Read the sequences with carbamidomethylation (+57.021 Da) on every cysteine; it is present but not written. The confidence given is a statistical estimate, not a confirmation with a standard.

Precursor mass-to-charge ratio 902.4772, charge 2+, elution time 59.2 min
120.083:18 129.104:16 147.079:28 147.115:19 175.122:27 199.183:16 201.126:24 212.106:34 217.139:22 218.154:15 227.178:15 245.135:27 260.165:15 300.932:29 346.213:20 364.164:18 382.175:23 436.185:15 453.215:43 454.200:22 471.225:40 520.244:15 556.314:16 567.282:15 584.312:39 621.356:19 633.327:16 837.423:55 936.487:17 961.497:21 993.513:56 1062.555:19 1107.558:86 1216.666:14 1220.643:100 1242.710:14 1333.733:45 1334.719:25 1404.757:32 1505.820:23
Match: NPSTAILNGVGFLTEDR, almost certain
Modified residues: none | Error: +13.1 ppm | Residues whose order the peaks leave open: N1-P2, G11-F12, T14-D16
Fragment annotation: 120.083 (F immonium), 175.122 (y1), 199.183 (int. IL-CO), 212.106 (b2), 227.178 (int. IL), 382.175 (b4-H2O), 453.215 (b5-H2O), 454.200 (b5-NH3), 471.225 (b5), 520.244 (y4), 556.314 (a6), 567.282 (b6-NH3), 584.312 (b6), 633.327 (y5), 837.423 (y7), 936.487 (y8), 993.513 (y9), 1107.558 (y10), 1220.643 (y11), 1333.733 (y12), 1404.757 (y13), 1505.820 (y14)

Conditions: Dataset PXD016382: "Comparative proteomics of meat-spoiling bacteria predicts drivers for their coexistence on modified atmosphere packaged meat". enzyme=trypsin. Mass spectrometer Q Exactive HF-X, fragmentation HCD.